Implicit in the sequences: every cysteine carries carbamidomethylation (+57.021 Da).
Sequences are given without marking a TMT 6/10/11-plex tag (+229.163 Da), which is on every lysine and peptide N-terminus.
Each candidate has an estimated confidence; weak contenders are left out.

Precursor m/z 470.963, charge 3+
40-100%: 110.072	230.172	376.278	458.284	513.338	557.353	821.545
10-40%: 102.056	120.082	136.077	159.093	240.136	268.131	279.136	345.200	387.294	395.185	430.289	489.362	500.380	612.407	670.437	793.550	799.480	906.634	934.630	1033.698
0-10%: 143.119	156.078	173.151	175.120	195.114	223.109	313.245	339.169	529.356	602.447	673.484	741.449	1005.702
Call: DIVIEVHK - secure, 99%
Elemental formula: C59[13C]8H113N13[15N]2O17; Explained intensity: 62%; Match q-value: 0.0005; Protein: 3-isopropylmalate dehydrogenase (leuB3, Q0K8H0); Position in protein: 202-209; Species: Cupriavidus necator; Order not shown by the fragments: none
Annotation: E immonium (102.056), H immonium (110.072), cleaved tag (230.172), b1 (345.200), y1 (376.278), a2 (430.289), b2 (458.284), y2 (513.338), a3 (529.356), b3 (557.353), y3 (612.407), b4 (670.437), y4 (741.449), b5 (799.480)

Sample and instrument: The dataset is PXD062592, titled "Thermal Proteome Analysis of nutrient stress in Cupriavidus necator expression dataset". The sample is from Cupriavidus necator H16. Sample details: strain: H16; material: cells. Proteins were subjected to digestion with trypsin. The mass spectrometer was Q Exactive. These are deconvoluted peaks, so an ion of higher charge, the precursor included, can appear at its 1+ m/z.